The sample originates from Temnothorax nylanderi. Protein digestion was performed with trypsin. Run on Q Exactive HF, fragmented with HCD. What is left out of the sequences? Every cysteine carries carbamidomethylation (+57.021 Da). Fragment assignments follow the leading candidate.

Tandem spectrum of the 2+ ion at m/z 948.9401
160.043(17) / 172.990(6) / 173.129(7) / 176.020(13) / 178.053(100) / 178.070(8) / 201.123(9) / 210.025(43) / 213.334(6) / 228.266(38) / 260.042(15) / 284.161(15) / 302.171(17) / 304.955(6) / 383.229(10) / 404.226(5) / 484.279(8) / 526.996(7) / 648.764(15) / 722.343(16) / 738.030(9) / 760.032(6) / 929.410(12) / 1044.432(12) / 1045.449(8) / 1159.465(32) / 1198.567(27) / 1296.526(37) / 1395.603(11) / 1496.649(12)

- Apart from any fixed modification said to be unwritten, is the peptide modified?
  Yes (deamidation on N8).

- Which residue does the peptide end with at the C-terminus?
  R, arginine.

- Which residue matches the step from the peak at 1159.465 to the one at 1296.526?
  The match is histidine (H): gap 137.061, residue mass 137.059.

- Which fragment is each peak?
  [(929.410, "y7"), (1044.432, "y8"), (1159.465, "y9"), (1296.526, "y10"), (648.764, "y10++"), (1395.603, "y11"), (1496.649, "y12"), (201.123, "b2"), (302.171, "b3"), (284.161, "b3-H2O"), (383.229, "b4-H2O"), (484.279, "b5-H2O"), (173.129, "a2")]

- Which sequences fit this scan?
  - SLTVTVHN[+0.9840]DNQEYYGR (confidence 98%)